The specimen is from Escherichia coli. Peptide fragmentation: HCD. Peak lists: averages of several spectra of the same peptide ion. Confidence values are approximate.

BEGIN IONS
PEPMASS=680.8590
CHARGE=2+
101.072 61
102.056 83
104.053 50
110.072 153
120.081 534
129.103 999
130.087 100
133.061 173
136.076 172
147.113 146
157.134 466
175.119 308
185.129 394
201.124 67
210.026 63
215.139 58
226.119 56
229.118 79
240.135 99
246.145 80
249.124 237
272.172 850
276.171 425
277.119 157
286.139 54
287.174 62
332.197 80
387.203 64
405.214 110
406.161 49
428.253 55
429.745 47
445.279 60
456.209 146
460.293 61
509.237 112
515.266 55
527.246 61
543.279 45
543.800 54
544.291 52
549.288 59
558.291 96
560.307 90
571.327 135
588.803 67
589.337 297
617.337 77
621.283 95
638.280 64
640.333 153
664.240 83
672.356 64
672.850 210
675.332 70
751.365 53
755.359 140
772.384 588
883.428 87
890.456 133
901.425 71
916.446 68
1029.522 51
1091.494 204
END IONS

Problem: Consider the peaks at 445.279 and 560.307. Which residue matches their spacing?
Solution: For a gap of 115.028, the match is aspartate (D), with residue mass 115.027.

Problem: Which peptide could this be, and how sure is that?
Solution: ALFKEPN(deam)DKALN (secure, 99%)

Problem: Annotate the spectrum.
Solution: 102.056 -> immonium E, 120.081 -> immonium F, 133.061 -> y1+, 157.134 -> a2+, 185.129 -> b2+, 229.118 -> y2-NH3+, 246.145 -> y2+, 332.197 -> b3+, 387.203 -> int. FKE-H2O, 405.214 -> int. FKE, 428.253 -> y4-NH3+, 445.279 -> y4+, 456.209 -> int. PN(deam)DK, 460.293 -> b4+, 515.266 -> y9++, 527.246 -> int. PN(deam)DKA, 543.279 -> y5-NH3+, 549.288 -> b10-H2O++, 558.291 -> b10++, 560.307 -> y5+, 571.327 -> b5-H2O+, 588.803 -> y10++, 589.337 -> b5+, 640.333 -> int. PN(deam)DKAL, 675.332 -> y6+, 755.359 -> y7-NH3+, 772.384 -> y7+, 901.425 -> y8+, 916.446 -> b8+, 1029.522 -> y9+

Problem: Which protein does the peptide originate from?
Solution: Glutamate/aspartate import solute-binding protein (gltI, P37902), residues 291 to 302.